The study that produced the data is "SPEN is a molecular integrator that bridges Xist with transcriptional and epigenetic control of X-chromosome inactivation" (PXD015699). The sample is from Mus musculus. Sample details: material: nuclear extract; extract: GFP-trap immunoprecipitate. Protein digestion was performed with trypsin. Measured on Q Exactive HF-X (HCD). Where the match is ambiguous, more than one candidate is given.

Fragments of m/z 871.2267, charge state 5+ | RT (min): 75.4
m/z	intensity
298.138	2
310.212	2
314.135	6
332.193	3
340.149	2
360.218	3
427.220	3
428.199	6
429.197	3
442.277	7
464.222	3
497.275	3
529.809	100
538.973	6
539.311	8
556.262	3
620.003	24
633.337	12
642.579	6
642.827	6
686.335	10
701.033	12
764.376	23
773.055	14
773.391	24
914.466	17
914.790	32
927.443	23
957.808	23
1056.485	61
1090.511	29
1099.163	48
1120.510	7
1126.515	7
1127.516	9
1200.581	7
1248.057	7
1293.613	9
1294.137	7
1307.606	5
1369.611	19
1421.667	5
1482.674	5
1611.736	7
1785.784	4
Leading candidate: RSIFEMYEPSELESSHLTDQDNEIRATDLPERFQLR (probable, 90%)
Modified residues: none
Precursor mass error: +3.6 ppm
Explained intensity: 64%
Cleavages seen: 13 of 35
Organism: Mus musculus
Order not shown by the fragments: R1-E5, P9-E11, L12-E13, H16-L17, T18-D19, Q20-D21, N22-E23, I24-D28, L29-E31, R32-R36
Annotation: 360.218 y5²⁺; 529.809 y8²⁺; 538.973 y13³⁺; 620.003 y15³⁺; 701.033 y17³⁺; 773.055 y19³⁺; 914.466 y23³⁺; 633.337 b5; 764.376 b6; 927.443 b7; 464.222 b7²⁺; 1056.485 b8; 1369.611 b11; 1611.736 b13; 1785.784 b15; 1126.515 b19²⁺; 1248.057 b21²⁺; 314.135 int(EPS); 427.220 int(PSEL); 442.277 int(IRAT); 556.262 int(PSELE); 539.311 y13³⁺+i; 773.391 y19³⁺+i